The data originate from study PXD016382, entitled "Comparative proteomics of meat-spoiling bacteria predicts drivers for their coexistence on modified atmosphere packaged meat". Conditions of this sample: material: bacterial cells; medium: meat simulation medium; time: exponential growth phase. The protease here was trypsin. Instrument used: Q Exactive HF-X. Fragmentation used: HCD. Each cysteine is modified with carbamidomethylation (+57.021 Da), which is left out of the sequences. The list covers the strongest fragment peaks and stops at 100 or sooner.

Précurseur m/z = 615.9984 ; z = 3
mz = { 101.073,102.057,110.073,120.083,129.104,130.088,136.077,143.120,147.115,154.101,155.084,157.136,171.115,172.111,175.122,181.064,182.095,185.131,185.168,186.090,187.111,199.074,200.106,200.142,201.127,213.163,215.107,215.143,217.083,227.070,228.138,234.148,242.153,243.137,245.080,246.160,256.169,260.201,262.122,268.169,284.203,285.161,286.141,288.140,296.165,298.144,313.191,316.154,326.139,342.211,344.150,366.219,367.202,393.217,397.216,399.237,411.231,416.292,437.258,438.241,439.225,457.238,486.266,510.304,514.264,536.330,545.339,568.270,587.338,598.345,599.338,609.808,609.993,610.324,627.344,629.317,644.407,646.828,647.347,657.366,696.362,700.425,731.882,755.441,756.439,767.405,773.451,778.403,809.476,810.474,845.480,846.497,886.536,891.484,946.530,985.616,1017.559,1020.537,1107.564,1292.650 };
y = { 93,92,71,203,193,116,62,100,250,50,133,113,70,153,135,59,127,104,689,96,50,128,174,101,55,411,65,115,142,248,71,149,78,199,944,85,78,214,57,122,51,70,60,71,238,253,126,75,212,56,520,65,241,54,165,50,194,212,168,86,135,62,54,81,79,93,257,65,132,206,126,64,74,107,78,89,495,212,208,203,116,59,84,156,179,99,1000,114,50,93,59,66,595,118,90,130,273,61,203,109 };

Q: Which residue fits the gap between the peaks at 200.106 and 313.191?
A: Here the gap is 113.085, a match for leucine or isoleucine (L/I) with its residue mass of 113.084.

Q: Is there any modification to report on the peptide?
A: The answer is no.

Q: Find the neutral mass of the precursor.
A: Applying (m/z − 1.00728) × 3 yields 1844.973 Da.

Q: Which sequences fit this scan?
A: QAIAAVGQSELMHIYSK
Posterior probability: 99%

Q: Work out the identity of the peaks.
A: y1 = 147.12; b4-NH3 = 367.20; b3-NH3 = 296.17; y11++ = 646.83; y9 = 1107.56; y1-H2O = 129.10; b2 = 200.11; b5-H2O = 437.26; y3 = 397.22; a2 = 172.11; y2 = 234.15; b2-H2O = 182.10; b3 = 313.19; y7 = 891.48; y12++ = 696.36; y1-NH3 = 130.09; y6 = 778.40; y11 = 1292.65; prec-NH3+++ = 610.32; y14++ = 767.41; b6-H2O = 536.33; a1 = 101.07; imm E = 102.06; b5-NH3 = 438.24; y13++ = 731.88; y4 = 510.30; int AAV = 242.15; int AIA = 256.17; prec-H2O+++ = 609.99; int AVG = 228.14; imm H = 110.07; int VGQ = 285.16; b4-H2O = 366.22; y10-NH3++ = 609.81; imm Y = 136.08; y8 = 1020.54
Looks chimeric with: EDVIEVEGVIK (2+, m/z 615.34): b2 = 245.08; y2 = 260.20; b3 = 344.15; y4 = 416.29; b4 = 457.24; y5 = 545.34; y6 = 644.41; y7 = 773.45; y8 = 886.54